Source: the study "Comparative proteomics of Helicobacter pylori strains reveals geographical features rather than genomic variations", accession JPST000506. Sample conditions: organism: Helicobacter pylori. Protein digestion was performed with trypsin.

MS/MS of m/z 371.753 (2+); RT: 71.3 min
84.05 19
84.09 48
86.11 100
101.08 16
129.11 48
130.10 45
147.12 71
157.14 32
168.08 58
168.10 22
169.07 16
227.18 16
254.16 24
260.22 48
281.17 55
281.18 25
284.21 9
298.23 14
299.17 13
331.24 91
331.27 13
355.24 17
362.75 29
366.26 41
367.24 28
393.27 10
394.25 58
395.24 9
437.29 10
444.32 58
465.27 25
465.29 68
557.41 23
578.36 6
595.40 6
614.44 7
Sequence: QGLIALK
How sure: low
Alternatives: QGIIALK, low
Matched peaks (top candidate):
y3 +ALK 331.24
y4 +I 444.32
y5 +L 557.41
y6 +G 614.44
b3 +QGL 299.17
b2-H2O 168.08
b3-H2O 281.17
b4-H2O 394.25
b5-H2O 465.29
b6-H2O 578.36
precursor-H2O(2+) 362.75
int. LI 227.18
int. GLI 284.21
int. GLIA 355.24
b4-H2O+i 395.24